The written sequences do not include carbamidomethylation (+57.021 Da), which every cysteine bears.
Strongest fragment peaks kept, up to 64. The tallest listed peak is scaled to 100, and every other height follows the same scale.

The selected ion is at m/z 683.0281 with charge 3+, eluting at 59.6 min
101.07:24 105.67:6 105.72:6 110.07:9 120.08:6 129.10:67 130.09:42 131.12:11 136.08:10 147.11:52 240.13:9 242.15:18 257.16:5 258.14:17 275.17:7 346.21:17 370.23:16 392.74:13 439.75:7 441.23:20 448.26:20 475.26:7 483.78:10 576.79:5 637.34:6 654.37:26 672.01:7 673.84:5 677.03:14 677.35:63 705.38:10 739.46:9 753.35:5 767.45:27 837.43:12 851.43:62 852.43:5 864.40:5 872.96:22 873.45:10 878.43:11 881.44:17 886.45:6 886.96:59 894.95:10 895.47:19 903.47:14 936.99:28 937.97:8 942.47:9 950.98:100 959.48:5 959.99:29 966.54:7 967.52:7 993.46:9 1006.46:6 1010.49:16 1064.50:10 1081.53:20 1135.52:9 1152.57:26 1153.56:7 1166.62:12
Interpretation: LQARGQLQAAESRYEAQK
Match confidence: 0.99
Next best: -
Molecular formula: C86H143N29O29 | Bonds covered: 11 of 17 | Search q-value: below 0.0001 | Species: Homo sapiens
Identified fragments:
950.98,b17++
129.10,y1-H2O
677.35,parent-NH3+++
851.43,b15++
886.96,b16++
147.11,y1
130.09,y1-NH3
767.45,b7
654.37,b6
1152.57,y10
101.07,imm Q
441.23,y7++
1081.53,y9
448.26,b8++
242.15,b2
346.21,y3
881.44,y7
258.14,y2-NH3
1010.49,y8
677.03,parent-H2O+++
903.47,y16++
1166.62,b11
878.43,b16-NH3++
1064.50,y9-NH3
483.78,b9++
705.38,b13++
894.95,y16-NH3++
136.08,imm Y
942.47,b17-NH3++
739.46,a7
993.46,y8-NH3
275.17,y2
439.75,b8-NH3++
966.54,b9
475.26,b9-NH3++
637.34,b6-NH3
257.16,y2-H2O
576.79,y10++

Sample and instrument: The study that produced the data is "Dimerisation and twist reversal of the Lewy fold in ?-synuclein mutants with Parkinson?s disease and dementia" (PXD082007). Organism(s): Homo sapiens. The sample: material: brain; extract: sarkosyl-insoluble fraction; clinical group: Parkinson's disease; method: label-free LC-MS/MS, Q Exactive Plus. The sample was digested using trypsin. For these spectra the fragmentation method was HCD.